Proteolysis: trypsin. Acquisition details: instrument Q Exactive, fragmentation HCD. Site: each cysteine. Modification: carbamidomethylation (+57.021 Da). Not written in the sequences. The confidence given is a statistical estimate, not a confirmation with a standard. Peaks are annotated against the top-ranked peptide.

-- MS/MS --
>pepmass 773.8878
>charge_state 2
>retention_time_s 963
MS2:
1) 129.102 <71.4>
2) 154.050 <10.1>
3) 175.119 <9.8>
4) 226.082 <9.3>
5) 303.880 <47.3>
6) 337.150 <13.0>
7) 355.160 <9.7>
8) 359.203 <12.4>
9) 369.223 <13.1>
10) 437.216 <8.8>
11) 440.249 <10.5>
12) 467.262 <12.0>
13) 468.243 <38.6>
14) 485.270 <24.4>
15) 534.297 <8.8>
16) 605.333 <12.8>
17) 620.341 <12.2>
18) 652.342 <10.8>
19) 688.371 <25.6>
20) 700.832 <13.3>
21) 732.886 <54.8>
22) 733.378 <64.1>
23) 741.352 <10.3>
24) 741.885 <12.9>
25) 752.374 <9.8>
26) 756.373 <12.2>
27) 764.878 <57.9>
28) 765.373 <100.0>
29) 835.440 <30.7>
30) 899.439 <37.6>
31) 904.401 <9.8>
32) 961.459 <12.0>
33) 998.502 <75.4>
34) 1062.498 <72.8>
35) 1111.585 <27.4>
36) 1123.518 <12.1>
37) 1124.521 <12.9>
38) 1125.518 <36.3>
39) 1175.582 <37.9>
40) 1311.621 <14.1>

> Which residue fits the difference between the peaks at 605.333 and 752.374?
The gap equals 147.041 and corresponds to methionine (M) with oxidation, which has a residue mass of 147.035.

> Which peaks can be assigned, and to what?
y1-H2O (129.102); b2-H2O (226.082); b3-NH3 (355.160); b4-H2O (467.262); b4-NH3 (468.243); b4 (485.270); y5 (534.297); y6 (605.333); y11-CH4SO 2+ (620.341); y11 2+ (652.342); y7-CH4SO (688.371); b12 2+ (700.832); prec-CH4SO 2+ (741.885); y7 (752.374); prec-H2O 2+ (764.878); prec-NH3 2+ (765.373); y8-CH4SO (835.440); y8 (899.439); y9-CH4SO (998.502); y9 (1062.498); y10-CH4SO (1111.585); y10 (1175.582)

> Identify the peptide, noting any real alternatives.
QDKIYFM[Oxidation]AGSSRK
Assignment confidence: 99%
Also possible: none